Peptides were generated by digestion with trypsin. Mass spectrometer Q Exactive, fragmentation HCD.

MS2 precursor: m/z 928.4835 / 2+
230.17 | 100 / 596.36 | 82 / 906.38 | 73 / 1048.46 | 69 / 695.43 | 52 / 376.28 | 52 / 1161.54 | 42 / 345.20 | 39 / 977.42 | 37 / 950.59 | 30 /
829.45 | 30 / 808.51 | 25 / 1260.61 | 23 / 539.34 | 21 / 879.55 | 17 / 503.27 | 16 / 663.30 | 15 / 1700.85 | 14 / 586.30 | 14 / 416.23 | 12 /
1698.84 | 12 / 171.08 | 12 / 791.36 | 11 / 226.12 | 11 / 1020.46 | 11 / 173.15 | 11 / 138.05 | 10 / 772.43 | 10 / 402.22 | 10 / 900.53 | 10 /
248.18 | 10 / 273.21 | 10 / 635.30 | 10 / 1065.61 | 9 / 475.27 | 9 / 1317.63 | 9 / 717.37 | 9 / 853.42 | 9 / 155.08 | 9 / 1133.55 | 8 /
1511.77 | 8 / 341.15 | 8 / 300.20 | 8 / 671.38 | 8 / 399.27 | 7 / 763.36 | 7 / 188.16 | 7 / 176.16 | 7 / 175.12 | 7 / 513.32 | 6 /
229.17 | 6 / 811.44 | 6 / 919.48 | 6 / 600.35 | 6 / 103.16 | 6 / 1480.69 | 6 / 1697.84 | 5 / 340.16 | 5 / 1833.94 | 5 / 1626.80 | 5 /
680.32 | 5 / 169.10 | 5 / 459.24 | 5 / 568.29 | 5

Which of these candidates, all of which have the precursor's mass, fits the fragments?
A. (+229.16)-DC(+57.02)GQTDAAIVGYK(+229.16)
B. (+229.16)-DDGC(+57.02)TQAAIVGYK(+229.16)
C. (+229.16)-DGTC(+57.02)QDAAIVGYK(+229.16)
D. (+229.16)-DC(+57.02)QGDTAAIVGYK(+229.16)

Choice C ((+229.16)-DGTC(+57.02)QDAAIVGYK(+229.16)). Counting the matched b and y ions gives 18 for A, 16 for B, 21 for C and 16 for D.

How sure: 99%
Peak assignments: 230.17 -> intact tag, 345.20 -> b1, 376.28 -> y1, 402.22 -> b2, 475.27 -> a3, 503.27 -> b3, 539.34 -> y2, 596.36 -> y3, 635.30 -> a4, 663.30 -> b4, 695.43 -> y4, 763.36 -> a5, 791.36 -> b5, 808.51 -> y5, 879.55 -> y6, 906.38 -> b6, 919.48 -> p-H2O(2+), 950.59 -> y7, 977.42 -> b7, 1020.46 -> a8, 1048.46 -> b8, 1065.61 -> y8, 1133.55 -> a9, 1161.54 -> b9, 1260.61 -> b10, 1317.63 -> b11, 1480.69 -> b12, 1511.77 -> y12